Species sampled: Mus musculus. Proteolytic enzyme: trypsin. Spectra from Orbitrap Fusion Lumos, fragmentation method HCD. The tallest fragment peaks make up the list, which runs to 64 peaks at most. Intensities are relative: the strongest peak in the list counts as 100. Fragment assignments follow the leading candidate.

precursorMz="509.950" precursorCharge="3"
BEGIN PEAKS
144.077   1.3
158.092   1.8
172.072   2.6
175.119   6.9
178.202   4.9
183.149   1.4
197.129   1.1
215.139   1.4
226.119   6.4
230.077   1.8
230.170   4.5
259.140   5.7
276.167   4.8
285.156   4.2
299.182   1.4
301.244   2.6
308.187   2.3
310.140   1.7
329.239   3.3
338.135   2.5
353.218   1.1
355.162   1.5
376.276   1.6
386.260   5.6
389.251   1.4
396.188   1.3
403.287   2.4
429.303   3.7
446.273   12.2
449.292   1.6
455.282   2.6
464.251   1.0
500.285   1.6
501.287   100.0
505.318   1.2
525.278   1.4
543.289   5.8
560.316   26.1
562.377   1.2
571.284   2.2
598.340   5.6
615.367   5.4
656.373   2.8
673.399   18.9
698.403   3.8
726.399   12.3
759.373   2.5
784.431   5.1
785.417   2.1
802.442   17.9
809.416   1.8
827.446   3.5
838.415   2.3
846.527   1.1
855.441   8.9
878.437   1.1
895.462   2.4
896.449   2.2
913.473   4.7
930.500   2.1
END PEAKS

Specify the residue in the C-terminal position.
The residue is arginine (R).

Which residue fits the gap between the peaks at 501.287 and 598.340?
Subtraction gives 97.053, which matches the residue mass of proline (P) (97.053).

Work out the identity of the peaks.
y1 (175.119); y2 (276.167); y3 (389.251); y4 (446.273); y5 (560.316); y6 (673.399); y7 (802.442); y8 (930.500); b1 (329.239); b2 (386.260); b3 (501.287); b4 (598.340); b5 (726.399); b6 (855.441); y1-NH3 (158.092); y2-NH3 (259.140); y5-NH3 (543.289); y6-NH3 (656.373); y7-H2O (784.431); y7-NH3 (785.417); y8-NH3 (913.473); b6-NH3 (838.415); a1 (301.244); a5 (698.403); a6 (827.446); int(NG-CO) (144.077); int(NG) (172.072); int(IT-H2O) (197.129); int(IT) (215.139); int(PQ) (226.119); int(LNG) (285.156); int(PQE) (355.162); cleaved tag (230.170)

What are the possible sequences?
(+229.16)-VGDPQELNGITR (0.99)

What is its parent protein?
Fatty acid synthase (Fasn, P19096), residues 299 to 310.

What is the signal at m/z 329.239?
It is b1 at m/z 329.239: the first residue (V), charge 1+.

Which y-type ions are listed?
y1, y2, y3, y4, y5, y6, y7 and y8.